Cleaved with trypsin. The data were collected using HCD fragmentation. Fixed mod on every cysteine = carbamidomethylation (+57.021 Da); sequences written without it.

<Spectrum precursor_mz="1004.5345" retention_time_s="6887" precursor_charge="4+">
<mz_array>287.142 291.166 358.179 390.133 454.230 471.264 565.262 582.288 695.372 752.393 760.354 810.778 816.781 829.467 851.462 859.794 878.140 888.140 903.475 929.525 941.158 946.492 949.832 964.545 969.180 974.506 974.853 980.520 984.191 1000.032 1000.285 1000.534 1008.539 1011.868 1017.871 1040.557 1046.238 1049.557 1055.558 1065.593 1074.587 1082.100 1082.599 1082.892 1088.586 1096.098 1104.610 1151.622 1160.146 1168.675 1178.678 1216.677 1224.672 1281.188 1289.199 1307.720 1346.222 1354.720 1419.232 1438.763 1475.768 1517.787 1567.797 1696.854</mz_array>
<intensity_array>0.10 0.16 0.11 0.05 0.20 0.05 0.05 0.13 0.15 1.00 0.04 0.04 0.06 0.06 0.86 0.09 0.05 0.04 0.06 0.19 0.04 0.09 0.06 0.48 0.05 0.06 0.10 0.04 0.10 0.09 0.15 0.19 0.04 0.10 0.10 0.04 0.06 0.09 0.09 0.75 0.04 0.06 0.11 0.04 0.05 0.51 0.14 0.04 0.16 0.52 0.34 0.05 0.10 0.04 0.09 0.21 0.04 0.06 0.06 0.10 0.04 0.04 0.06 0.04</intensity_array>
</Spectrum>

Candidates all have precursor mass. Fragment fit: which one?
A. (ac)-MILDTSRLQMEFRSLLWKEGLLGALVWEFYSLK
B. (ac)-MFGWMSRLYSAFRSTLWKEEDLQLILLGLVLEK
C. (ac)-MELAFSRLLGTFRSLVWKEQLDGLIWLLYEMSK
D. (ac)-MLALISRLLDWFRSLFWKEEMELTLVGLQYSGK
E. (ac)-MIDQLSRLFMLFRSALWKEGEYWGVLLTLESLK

Candidate D, (ac)-MLALISRLLDWFRSLFWKEEMELTLVGLQYSGK. Totals of matched b and y ions: 1 for A, 1 for B, 1 for C, 35 for D and 2 for E.

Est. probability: 99%
What each peak is: 752.393 -> y7 | 851.462 -> y8 | 1065.593 -> y10 | 1168.675 -> b10 | 1096.098 -> b17²⁺ | 964.545 -> y9 | 1178.678 -> y11 | 1307.720 -> y12 | 454.230 -> y4 | 1000.534 -> precursor-NH3⁴⁺ iso1 | 929.525 -> b15²⁺ | 1160.146 -> b18²⁺ | 291.166 -> y3 | 695.372 -> y6 | 1000.285 -> precursor-NH3⁴⁺ | 582.288 -> y5 | 358.179 -> b3 | 984.191 -> b23³⁺ | 1438.763 -> y13 | 1017.871 -> b24³⁺ | 1224.672 -> b19²⁺ | 287.142 -> b2 | 1289.199 -> b20²⁺ | 859.794 -> b20³⁺ | 946.492 -> b22³⁺ | 1000.032 -> precursor-H2O⁴⁺ | 1055.558 -> b25³⁺ | 829.467 -> b13²⁺ | 1419.232 -> b22²⁺ | 1567.797 -> y14 | 949.832 -> y23³⁺ | 1354.720 -> b21²⁺ | 903.475 -> b21³⁺ | 816.781 -> b19³⁺ | 1088.586 -> b26³⁺ | 390.133 -> int. EEM | 565.262 -> y5-NH3 | 471.264 -> b4 | 1517.787 -> b24-NH3²⁺ | 1475.768 -> b23²⁺ | 1696.854 -> y15 | 1151.622 -> b18-NH3²⁺